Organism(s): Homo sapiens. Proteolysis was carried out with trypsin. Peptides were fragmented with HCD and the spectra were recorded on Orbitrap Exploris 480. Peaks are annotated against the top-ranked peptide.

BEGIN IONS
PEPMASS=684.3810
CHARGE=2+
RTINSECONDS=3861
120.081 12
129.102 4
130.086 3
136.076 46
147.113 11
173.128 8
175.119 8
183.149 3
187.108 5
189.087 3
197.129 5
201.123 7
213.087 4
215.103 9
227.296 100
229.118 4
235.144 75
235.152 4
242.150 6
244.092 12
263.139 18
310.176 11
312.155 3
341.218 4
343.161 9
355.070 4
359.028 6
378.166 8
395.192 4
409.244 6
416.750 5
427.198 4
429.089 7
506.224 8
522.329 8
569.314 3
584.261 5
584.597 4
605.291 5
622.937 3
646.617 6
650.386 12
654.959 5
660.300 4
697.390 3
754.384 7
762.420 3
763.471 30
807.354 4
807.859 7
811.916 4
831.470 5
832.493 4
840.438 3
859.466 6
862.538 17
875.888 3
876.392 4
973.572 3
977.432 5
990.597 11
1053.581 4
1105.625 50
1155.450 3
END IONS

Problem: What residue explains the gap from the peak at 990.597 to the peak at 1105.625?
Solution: Gap: 115.028 | Match: aspartate (D) | Residue mass: 115.027

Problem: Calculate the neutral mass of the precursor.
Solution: That works out to 1366.747 Da: (m/z − 1.00728) × 2.

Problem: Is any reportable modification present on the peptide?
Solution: No, none to report.

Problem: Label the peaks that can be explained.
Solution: y(1)-H2O = 129.10 | y(1)-NH3 = 130.09 | Imm-Y = 136.08 | y(1) = 147.11 | internal VD-CO = 187.11 | internal VD = 215.10 | a(2) = 235.14 | internal LQ = 242.15 | internal DQ = 244.09 | b(2) = 263.14 | y(2) = 310.18 | internal QVL = 341.22 | internal VDQ = 343.16 | b(3) = 378.17 | y(3) = 409.24 | b(4) = 506.22 | y(4) = 522.33 | b(5) = 605.29 | y(5) = 650.39 | y(6) = 763.47 | y(7) = 862.54 | y(8)-NH3 = 973.57 | y(8) = 990.60 | y(9) = 1105.63

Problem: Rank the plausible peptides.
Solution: YVDQVLQLVYK (99%)

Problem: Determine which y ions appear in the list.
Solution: y1, y2, y3, y4, y5, y6, y7, y8 and y9.

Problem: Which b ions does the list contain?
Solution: b2, b3, b4 and b5.

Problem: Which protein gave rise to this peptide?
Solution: Cation-independent mannose-6-phosphate receptor (IGF2R, P11717), residues 1583 to 1593.